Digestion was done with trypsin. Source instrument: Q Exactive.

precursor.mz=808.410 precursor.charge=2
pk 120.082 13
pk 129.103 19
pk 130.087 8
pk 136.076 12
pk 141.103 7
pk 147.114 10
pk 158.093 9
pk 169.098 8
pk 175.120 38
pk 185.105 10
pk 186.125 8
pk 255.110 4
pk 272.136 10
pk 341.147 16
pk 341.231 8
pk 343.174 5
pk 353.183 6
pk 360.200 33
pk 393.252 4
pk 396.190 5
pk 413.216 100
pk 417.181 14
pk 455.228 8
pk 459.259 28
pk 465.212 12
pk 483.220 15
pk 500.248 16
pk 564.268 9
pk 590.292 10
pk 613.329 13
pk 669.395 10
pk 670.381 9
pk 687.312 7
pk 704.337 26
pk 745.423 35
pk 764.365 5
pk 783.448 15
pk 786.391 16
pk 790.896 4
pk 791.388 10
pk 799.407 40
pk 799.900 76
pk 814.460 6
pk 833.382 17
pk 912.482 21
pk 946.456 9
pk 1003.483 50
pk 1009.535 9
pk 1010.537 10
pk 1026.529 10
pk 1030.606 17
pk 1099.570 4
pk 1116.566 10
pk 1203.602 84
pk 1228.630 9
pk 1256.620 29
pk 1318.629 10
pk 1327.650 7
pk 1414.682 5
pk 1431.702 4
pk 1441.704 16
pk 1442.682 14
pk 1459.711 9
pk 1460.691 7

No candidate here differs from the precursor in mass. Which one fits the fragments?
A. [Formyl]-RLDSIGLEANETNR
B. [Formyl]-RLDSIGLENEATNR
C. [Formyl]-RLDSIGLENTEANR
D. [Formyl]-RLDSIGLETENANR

(C)

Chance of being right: 90%
Fragment assignments: 158.093 -> y1-NH3; 175.120 -> y1; 185.105 -> b1; 272.136 -> y2-NH3; 343.174 -> y3-NH3; 360.200 -> y3; 396.190 -> b3-NH3; 413.216 -> b3; 483.220 -> b4-NH3; 500.248 -> b4; 590.292 -> y5; 613.329 -> b5; 687.312 -> y6-NH3; 704.337 -> y6; 783.448 -> b7; 799.407 -> prec-H2O++; 799.900 -> prec-NH3++; 833.382 -> y7; 912.482 -> b8; 946.456 -> y8; 1003.483 -> y9; 1026.529 -> b9; 1116.566 -> y10; 1203.602 -> y11; 1228.630 -> a11; 1256.620 -> b11; 1318.629 -> y12; 1327.650 -> b12; 1414.682 -> y13-NH3; 1431.702 -> y13; 1441.704 -> b13